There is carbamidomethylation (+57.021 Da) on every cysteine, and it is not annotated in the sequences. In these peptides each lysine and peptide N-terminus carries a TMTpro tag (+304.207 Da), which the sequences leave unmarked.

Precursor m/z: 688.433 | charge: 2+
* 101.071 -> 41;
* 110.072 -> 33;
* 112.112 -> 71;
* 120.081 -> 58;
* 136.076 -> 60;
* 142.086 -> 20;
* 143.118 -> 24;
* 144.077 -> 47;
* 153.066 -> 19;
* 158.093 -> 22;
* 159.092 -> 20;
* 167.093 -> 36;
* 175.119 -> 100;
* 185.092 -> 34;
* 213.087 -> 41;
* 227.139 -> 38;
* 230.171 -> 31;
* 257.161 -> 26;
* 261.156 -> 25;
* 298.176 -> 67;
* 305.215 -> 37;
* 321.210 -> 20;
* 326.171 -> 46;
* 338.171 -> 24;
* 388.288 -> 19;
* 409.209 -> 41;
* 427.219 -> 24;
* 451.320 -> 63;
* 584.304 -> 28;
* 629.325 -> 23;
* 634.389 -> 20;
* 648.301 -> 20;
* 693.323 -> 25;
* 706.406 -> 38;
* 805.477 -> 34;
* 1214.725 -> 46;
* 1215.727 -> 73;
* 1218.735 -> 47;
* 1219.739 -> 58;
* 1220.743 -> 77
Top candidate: NTSVVVALLR
Estimated probability: 90%
Next best: none
PTMs: only the fixed ones
Theoretical neutral mass: 1374.8519 Da
Backbone bonds with an ion: 3 of 9
From protein: Protein TANC1 (TANC1, Q9C0D5)
Precursor neutral mass: 1374.851 Da
Matched peaks: 175.119: y1; 706.406: b4; 305.215: tag ion; 805.477: b5; 158.093: y1-NH3

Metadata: The sample was obtained from Homo sapiens. Time-resolved IMPRINTS-CETSA was used to profile changes in protein thermal stability and abundance in HEK293 cells treated with urolithin. Cells from three biological replicates treated with DMSO or urolithin for 30 min, 2 h, 6 h and 12 h were heated and multiplexed with TMT16 labels, and each multiplex was fractionated before LC-MS. The proteins were cleaved with trypsin. MS instrument: Q Exactive | fragmentation: HCD.